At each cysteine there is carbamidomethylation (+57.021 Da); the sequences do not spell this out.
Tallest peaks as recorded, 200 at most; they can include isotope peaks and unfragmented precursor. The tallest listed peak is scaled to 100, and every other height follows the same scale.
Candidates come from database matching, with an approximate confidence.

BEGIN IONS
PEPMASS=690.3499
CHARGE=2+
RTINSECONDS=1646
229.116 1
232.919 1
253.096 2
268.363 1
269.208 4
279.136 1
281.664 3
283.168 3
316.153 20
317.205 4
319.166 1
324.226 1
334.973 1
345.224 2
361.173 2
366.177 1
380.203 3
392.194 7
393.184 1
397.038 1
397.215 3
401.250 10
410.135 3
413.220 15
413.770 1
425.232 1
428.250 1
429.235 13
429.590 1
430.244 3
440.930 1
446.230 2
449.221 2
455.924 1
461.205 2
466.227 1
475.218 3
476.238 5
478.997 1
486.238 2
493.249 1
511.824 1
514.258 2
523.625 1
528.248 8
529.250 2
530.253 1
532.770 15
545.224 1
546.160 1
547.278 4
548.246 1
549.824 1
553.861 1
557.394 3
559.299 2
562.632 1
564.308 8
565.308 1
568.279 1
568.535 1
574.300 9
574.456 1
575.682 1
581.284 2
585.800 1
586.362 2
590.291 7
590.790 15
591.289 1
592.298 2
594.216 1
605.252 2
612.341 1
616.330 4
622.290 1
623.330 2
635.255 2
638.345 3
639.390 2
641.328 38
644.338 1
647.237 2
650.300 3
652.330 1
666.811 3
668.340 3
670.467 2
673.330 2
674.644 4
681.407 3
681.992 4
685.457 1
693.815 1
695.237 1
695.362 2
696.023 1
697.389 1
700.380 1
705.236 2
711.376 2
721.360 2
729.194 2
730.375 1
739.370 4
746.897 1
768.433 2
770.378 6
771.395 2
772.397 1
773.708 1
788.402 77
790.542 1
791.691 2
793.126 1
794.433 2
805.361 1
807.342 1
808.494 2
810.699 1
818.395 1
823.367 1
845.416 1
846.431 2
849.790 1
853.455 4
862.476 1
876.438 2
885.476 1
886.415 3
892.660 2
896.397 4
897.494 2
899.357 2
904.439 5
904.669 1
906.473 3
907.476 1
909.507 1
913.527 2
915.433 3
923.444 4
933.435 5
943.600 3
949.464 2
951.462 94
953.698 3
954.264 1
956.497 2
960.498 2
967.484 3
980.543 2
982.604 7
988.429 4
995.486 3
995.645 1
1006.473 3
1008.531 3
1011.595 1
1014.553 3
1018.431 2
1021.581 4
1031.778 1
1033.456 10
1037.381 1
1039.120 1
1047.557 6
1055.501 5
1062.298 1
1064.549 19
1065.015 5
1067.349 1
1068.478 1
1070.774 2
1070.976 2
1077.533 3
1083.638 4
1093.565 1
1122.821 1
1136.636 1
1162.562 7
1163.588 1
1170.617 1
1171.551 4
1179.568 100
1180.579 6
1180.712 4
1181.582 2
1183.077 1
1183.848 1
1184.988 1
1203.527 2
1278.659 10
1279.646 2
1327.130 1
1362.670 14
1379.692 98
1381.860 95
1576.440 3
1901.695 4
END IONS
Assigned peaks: 413.220 (y3), 528.248 (y4), 641.328 (y5), 788.402 (y6), 951.462 (y7), 476.238 (y7++), 1064.549 (y8), 532.770 (y8++), 1179.568 (y9), 590.291 (y9++), 1278.659 (y10), 316.153 (b3), 429.235 (b4), 592.298 (b5), 739.370 (b6), 967.484 (b8), 623.330 (y5-H2O), 770.378 (y6-H2O), 933.435 (y7-H2O), 1162.562 (y9-NH3), 581.284 (y9-H2O++), 574.300 (b5-H2O), 721.360 (b6-H2O), 949.464 (b8-H2O), 564.308 (a5), 711.376 (a6), 1379.692 (p), 253.096 (int. DH), 366.177 (int. IDH), 529.250 (y4 isotope), 530.253 (y4 2nd isotope), 565.308 (a5 isotope), 1180.579 (y9 isotope), 1181.582 (y9 2nd isotope)
Top hit: TVDLYFIDHEK
Confidence: 99%
Not ruled out: none close
Elemental formula: C64H94N14O20
Calculated monoisotopic mass: 1378.6769 Da
Intensity explained: 57%
Order taken from the database: H9-K11

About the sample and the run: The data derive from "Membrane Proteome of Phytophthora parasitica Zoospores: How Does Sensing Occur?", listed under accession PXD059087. The analysed material came from Phytophthora nicotianae. Recorded for this sample: material: zoospore flagella membrane fraction; time: zoospore stage; medium: V8 liquid medium, then 2% water agar for 7 days, zoospores released in water; extract: membrane-enriched (Mem-PER), SDS-PAGE gel band in-gel tryptic digest. The protease here was trypsin. Instrument used: timsTOF Pro.